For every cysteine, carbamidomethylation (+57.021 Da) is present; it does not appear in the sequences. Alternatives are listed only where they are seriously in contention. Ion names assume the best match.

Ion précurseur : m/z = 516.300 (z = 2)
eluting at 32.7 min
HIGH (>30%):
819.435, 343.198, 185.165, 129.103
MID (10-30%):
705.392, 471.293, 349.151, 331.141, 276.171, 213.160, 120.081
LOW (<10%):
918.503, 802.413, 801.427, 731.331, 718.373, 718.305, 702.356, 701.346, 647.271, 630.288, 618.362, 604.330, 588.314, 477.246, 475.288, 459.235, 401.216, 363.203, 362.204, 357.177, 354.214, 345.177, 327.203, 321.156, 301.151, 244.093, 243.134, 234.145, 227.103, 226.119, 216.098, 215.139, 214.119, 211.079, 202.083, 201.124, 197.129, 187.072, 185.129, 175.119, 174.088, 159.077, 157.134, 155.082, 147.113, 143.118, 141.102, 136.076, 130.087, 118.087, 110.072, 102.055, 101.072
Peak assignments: 118.087 -> y1; 120.081 -> imm F; 155.082 -> int(PG); 174.088 -> int(NS-CO); 185.165 -> a2; 202.083 -> int(NS); 213.160 -> b2; 214.119 -> int(VN); 226.119 -> int(PGA); 276.171 -> int(FK); 301.151 -> int(VNS); 327.203 -> b3; 331.141 -> int(NSF-H2O); 343.198 -> y4; 349.151 -> int(NSF); 354.214 -> int(KPGA); 363.203 -> int(SFK); 401.216 -> y8-H2O^2+; 471.293 -> y5; 477.246 -> int(NSFK); 618.362 -> y6; 705.392 -> y7; 801.427 -> y8-H2O; 802.413 -> y8-NH3; 819.435 -> y8; 918.503 -> y9
Match: IVNSFKPGAV
Confidence: confident, 99%
Cleavages seen: 7 of 9 | Source protein: Myophilin-like isoform X1 (LOC116302598, A0A6P8IMJ4) | Position in protein: 68-77 | Order not shown by the fragments: P7-A9

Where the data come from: Species: Actinia fragacea. Sample details: extract: SDT buffer protein extract, trypsin digest. Protein cleavage by trypsin. Spectra from Q Exactive HF, fragmentation method HCD.